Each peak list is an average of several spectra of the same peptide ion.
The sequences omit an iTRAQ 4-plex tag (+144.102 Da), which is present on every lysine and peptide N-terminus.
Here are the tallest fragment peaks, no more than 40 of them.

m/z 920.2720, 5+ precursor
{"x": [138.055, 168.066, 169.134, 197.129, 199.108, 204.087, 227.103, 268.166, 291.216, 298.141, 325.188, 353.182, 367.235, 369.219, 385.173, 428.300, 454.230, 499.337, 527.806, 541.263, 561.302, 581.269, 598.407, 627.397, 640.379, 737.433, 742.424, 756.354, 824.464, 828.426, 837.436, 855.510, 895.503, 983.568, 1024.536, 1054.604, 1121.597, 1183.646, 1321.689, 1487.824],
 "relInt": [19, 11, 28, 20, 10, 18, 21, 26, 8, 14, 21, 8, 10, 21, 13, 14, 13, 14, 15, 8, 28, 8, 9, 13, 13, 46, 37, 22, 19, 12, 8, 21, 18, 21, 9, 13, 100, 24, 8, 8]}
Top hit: GLLAQDLQAESS[Phospho]PPASPLLNGAPVQESSQPVAVPEASPPASPLR
ID confidence: toss-up, 40%
Alternative assignments: GLLAQDLQAESSPPAS[Phospho]PLLNGAPVQESSQPVAVPEASPPASPLR [long shot, 25%]; GLLAQDLQAESSPPASPLLNGAPVQESS[Phospho]QPVAVPEASPPASPLR [long shot, 10%]; GLLAQDLQAESSPPASPLLNGAPVQES[Phospho]SQPVAVPEASPPASPLR [long shot, 5%]; something else [long shot, 20%]
The doubt is over which residue is modified.
From protein: Protein Niban 2 (Niban2, Q8R1F1) | Position in protein: 659-702
Identified fragments (top candidate):
169.134	internal PV-CO
197.129	internal PV
199.108	internal PE-CO
227.103	internal PE
268.166	internal APV
298.141	internal PEA
325.188	internal PVQ
353.182	internal PPAS
367.235	internal PVAV
369.219	y7++
385.173	internal PEAS
428.300	b3+
454.230	internal PVQE
499.337	b4+
541.263	internal PVQES
561.302	y11++
627.397	b5+
640.379	y6+
737.433	y7+
742.424	b6+
824.464	y8+
855.510	b7+
895.503	y9+
983.568	b8+
1024.536	y10+
1054.604	b9+
1121.597	y11+
1183.646	b10+
1487.824	y15+

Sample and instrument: The sample analysed here came from Mus musculus. For these spectra the fragmentation method was HCD.